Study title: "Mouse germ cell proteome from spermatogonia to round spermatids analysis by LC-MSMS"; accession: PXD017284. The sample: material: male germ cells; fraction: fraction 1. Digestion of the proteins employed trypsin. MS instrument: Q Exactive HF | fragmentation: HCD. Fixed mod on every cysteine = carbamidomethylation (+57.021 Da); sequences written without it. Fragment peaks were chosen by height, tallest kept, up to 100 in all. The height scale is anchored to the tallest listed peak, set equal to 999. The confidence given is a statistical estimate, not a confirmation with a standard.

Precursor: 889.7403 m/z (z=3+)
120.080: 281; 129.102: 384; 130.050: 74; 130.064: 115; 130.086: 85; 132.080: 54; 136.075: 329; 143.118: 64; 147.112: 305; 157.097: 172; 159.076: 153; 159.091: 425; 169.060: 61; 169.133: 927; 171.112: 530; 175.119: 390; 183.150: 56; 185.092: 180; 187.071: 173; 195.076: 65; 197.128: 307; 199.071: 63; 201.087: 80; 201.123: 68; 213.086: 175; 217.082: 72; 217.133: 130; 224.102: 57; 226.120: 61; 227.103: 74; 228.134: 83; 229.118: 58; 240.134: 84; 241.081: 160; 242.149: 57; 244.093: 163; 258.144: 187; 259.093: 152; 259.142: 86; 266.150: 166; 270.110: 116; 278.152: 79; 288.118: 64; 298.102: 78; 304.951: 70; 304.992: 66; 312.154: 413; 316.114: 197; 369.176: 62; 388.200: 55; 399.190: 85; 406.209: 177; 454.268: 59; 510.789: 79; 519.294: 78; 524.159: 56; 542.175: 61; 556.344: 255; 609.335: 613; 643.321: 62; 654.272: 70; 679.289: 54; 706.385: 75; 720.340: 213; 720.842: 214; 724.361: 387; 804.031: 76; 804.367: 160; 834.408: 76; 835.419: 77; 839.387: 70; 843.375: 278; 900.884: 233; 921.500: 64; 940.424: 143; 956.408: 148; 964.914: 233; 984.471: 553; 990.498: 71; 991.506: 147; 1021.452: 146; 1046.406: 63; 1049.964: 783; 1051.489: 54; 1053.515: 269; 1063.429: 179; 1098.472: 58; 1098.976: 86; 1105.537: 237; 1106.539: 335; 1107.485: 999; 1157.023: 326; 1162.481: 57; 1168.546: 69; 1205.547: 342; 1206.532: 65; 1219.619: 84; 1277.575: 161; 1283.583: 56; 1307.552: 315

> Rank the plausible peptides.
LGSPVDGLQDMDRDDLTDDSVFTR (confidence 99%)

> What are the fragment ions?
y19²⁺ at 1107.485, internal PV-CO at 169.133, y18²⁺ at 1049.964, y5 at 609.335, b2 at 171.112, internal PVD at 312.154, y1 at 175.119, y6 at 724.361, y21²⁺ at 1205.547, y20²⁺ at 1157.023, internal PV at 197.128, imm. F at 120.080, y14²⁺ at 843.375, y9 at 1053.515, y15²⁺ at 900.884, y16²⁺ at 964.914, y12²⁺+i at 720.842, y12²⁺ at 720.340, b3 at 258.144, internal SP at 185.092, y3-NH3 at 406.209, internal SP-CO at 157.097, internal QD at 244.093, y23²⁺ at 1277.575, y21³⁺+i at 804.367, y16-NH3²⁺ at 956.408, y17²⁺ at 1021.452, y8 at 940.424, y2-NH3 at 259.142, y19-NH3²⁺ at 1098.976, b3-H2O at 240.134, y21³⁺ at 804.031, internal TD at 217.082, y7 at 839.387, y10 at 1168.546, internal DL-CO at 201.123, a2 at 143.118, internal TD-H2O at 199.071, internal PVDG at 369.176, b5 at 454.268, internal DL at 229.118, y19-H2O²⁺ at 1098.472, internal LQ at 242.149, y11 at 1283.583